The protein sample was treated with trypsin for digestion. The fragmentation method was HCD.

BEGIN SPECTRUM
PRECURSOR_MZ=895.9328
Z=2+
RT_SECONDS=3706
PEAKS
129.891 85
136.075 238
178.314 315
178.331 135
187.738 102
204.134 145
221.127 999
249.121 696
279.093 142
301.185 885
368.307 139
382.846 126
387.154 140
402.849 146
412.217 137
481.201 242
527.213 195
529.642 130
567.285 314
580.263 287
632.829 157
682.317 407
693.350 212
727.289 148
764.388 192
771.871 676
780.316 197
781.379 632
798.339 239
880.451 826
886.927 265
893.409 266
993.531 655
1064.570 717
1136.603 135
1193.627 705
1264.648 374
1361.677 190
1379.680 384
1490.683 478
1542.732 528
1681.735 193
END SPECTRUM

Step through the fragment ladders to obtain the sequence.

The precursor ion (m/z 895.9328, charge 2+) has a neutral mass of 1789.851 Da.

y ions in order from the C-terminus, measured from water plus a proton (19.018):
y2 204.134: +185.116 = a gap that could be G + K
y3 301.185: +97.051 = P
y5 567.285: +266.100 = a gap that could be E + H
y6 682.317: +115.032 = D
y7 781.379: +99.062 = V
y8 880.451: +99.072 = V
y9 993.531: +113.080 = L/I
y10 1064.570: +71.039 = A
y11 1193.627: +129.057 = E
y12 1264.648: +71.021 = A
y13 1379.680: +115.032 = D
y14 1542.732: +163.052 = Y
Remaining mass between the last y ion and MH+: 248.13 = a gap that could be F + T

The b-ion series, read from the N-terminus, with a start of 1.007 (one proton):
b2 249.121: +248.114 = a gap that could be F + T
b4 527.213: +278.092 = a gap that could be D + Y, or F + M, or M + M(+15.99)
b6 727.289: +200.076 = a gap that could be A + E
b7 798.339: +71.050 = A
b? 1490.683: +692.344 = a gap that this step does not resolve
Subtracting water and the last b ion from MH+: 282.16 = a gap that this step does not resolve

Reading, N- to C-terminus: <248.114>YDAEALVVD<266.100>P<185.116> (unresolved stretches are given as masses). Mass does not tell L from I, so L stands for either.

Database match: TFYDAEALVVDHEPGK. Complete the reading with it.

TF accounts for the 248.114 gap (calc. 248.116).
HE accounts for the 266.100 gap (calc. 266.102).
GK accounts for the 185.116 gap (calc. 185.116).
Its calculated mass is 1789.852 Da, and the precursor gives 1789.851.

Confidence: 99%
Matched peaks: 136.08 [Y immonium] | 204.13 [y2] | 221.13 [a2] | 249.12 [b2] | 301.19 [y3] | 412.22 [y4-H2O] | 481.20 [VDHE internal] | 527.21 [b4] | 567.29 [y5] | 632.83 [y12^2] | 682.32 [y6] | 727.29 [b6] | 771.87 [y14^2] | 780.32 [b7-H2O] | 781.38 [y7] | 798.34 [b7] | 880.45 [y8] | 886.93 [precursor-H2O^2] | 893.41 [b8-H2O] | 993.53 [y9] | 1064.57 [y10] | 1193.63 [y11] | 1264.65 [y12] | 1361.68 [y13-H2O] | 1379.68 [y13] | 1490.68 [b13] | 1542.73 [y14]